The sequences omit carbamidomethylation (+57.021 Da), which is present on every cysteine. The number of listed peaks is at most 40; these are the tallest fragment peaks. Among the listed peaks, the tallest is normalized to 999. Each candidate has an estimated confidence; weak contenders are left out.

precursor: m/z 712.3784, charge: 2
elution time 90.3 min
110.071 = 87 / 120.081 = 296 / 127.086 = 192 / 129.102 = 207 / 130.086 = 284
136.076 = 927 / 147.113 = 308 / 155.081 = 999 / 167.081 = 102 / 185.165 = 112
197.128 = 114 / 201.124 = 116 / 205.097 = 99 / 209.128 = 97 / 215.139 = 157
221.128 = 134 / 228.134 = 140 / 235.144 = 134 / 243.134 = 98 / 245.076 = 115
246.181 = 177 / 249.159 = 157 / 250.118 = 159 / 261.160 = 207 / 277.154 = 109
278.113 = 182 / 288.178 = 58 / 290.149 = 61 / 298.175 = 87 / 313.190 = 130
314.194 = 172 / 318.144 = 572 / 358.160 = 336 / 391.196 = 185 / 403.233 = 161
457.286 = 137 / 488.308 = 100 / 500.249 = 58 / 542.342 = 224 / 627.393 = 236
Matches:
- PGYINYLDELVK - more likely than not
Neutral mass: 1422.742 Da
Peak annotations:
110.071 = 87 n/a / 120.081 = 296 n/a / 127.086 = 192 a2 / 129.102 = 207 y1-H2O / 130.086 = 284 y1-NH3
136.076 = 927 immonium Y / 147.113 = 308 y1 / 155.081 = 999 b2 / 167.081 = 102 n/a / 185.165 = 112 n/a
197.128 = 114 n/a / 201.124 = 116 n/a / 205.097 = 99 n/a / 209.128 = 97 n/a / 215.139 = 157 EL-CO internal
221.128 = 134 n/a / 228.134 = 140 IN internal / 235.144 = 134 n/a / 243.134 = 98 EL internal / 245.076 = 115 DE internal
246.181 = 177 y2 / 249.159 = 157 YI-CO internal / 250.118 = 159 NY-CO internal / 261.160 = 207 n/a / 277.154 = 109 YI internal
278.113 = 182 NY internal / 288.178 = 58 n/a / 290.149 = 61 a3 / 298.175 = 87 n/a / 313.190 = 130 n/a
314.194 = 172 n/a / 318.144 = 572 b3 / 358.160 = 336 LDE internal / 391.196 = 185 YIN internal / 403.233 = 161 n/a
457.286 = 137 n/a / 488.308 = 100 y4 / 500.249 = 58 n/a / 542.342 = 224 n/a / 627.393 = 236 n/a

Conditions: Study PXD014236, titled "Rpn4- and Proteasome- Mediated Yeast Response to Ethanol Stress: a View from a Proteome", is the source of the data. Source species: Saccharomyces cerevisiae. Experimental condition: medium: YPD. Digestion of the proteins employed trypsin. Instrument: Q Exactive HF.